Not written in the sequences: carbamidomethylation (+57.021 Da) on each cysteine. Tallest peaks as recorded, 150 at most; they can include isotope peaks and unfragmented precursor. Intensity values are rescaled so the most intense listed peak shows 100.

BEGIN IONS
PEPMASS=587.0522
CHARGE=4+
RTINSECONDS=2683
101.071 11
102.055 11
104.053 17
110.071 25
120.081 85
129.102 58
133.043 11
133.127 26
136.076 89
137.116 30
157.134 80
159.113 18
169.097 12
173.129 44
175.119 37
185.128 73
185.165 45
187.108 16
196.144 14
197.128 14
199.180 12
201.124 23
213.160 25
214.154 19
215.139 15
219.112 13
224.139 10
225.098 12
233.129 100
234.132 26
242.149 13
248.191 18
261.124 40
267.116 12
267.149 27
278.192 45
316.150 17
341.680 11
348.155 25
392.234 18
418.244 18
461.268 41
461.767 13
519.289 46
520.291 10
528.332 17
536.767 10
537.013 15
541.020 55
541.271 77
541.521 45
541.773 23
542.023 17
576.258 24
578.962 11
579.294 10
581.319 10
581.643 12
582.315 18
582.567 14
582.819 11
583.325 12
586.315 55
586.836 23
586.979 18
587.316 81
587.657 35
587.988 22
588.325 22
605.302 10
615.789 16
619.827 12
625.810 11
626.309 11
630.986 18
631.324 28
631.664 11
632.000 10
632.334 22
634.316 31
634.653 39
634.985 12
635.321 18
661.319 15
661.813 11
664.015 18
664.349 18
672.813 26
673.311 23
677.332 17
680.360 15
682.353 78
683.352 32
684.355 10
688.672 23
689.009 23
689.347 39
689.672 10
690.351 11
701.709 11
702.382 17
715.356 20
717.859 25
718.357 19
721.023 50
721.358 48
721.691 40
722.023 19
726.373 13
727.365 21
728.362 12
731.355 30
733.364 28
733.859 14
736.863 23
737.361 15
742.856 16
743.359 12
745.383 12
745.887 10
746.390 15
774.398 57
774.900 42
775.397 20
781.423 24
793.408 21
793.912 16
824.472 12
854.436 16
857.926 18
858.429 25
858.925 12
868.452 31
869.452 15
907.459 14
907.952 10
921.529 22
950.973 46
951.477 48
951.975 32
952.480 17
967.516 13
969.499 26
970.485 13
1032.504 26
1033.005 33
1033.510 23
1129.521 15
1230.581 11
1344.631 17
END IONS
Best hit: IAPYSVEIKNTCTSVYTKDR, confident, 99%
Modifications: only the fixed ones
Elemental formula: C102H165N27O34S
Precursor mass error: +2.7 ppm
Protein: DNA-dependent protein kinase catalytic subunit (PRKDC, P78527)
Residues: 100-119
Fragment assignments:
ion	m/z
immonium E	102.06
immonium C(cam)	133.04
immonium Y	136.08
a2	157.13
y1	175.12
b2	185.13
int SVE	316.15
y5++	341.68
int PYS	348.16
y3	418.24
y4	519.29
y4 isotope	520.29
y18++++	541.02
y18++++ isotope	541.27
y18++++ 2nd isotope	541.52
y18++++ 3rd isotope	541.77
y15+++	605.30
y10++	615.79
y16+++	634.32
y16+++ isotope	634.65
y16+++ 2nd isotope	634.99
y16+++ 3rd isotope	635.32
y11++	672.81
y11++ isotope	673.31
y5	682.35
y5 isotope	683.35
y5 2nd isotope	684.36
y17+++	688.67
y17+++ isotope	689.01
int PYSVEI	689.35
int PYSVEI isotope	690.35
y18+++	721.02
y18+++ isotope	721.36
y18+++ 2nd isotope	721.69
y18+++ 3rd isotope	722.02
y12++	736.86
y12++ isotope	737.36
y6	781.42
y13++	793.41
y13++ isotope	793.91
y14++	857.93
y14++ isotope	858.43
y14++ 2nd isotope	858.93
y7	868.45
y7 isotope	869.45
y15++	907.46
y16++	950.97
y16++ isotope	951.48
y16++ 2nd isotope	951.98
y16++ 3rd isotope	952.48
y8	969.50
y17++	1032.50
y17++ isotope	1033.01
y17++ 2nd isotope	1033.51
y9	1129.52
y10	1230.58
y11	1344.63

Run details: Organism: Homo sapiens. Digestion: trypsin. Which fragmentation method? HCD.